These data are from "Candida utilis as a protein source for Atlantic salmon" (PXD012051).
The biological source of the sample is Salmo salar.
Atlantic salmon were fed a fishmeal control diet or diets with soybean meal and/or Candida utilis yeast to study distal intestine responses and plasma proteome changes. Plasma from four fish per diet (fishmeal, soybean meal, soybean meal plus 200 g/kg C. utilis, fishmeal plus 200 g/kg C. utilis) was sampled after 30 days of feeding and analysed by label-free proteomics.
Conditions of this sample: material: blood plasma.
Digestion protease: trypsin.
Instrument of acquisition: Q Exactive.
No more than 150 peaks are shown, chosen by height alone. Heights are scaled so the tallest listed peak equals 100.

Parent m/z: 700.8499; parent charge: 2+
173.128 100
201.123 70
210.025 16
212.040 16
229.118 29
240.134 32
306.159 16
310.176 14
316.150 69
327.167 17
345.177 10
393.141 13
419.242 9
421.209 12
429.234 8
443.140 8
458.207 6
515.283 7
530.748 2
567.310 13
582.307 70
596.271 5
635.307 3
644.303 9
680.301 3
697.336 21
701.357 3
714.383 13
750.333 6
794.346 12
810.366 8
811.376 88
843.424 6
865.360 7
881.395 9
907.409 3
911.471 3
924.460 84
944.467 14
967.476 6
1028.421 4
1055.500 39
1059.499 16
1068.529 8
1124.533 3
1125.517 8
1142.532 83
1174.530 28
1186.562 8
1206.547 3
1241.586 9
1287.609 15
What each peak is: y2 310.18, y4 567.31, y5 714.38, y6 843.42, y7 944.47, y8 1059.50, y9 1174.53, y10 1287.61, y10^2 644.30, y3-H2O 421.21, y10-H2O^2 635.31
Best candidate: LLDDTEFKEYK
Confidence: 0.90
Alternative assignments: none in contention
Chemical formula: C64H97N13O22
Calculated mass: 1399.6871 Da
Backbone bonds with an ion: 8 of 10
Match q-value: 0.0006
Observed mass: 1399.685 Da
Specificity: one end was not made by the enzyme
Order taken from the database: K8-E9, Y10-K11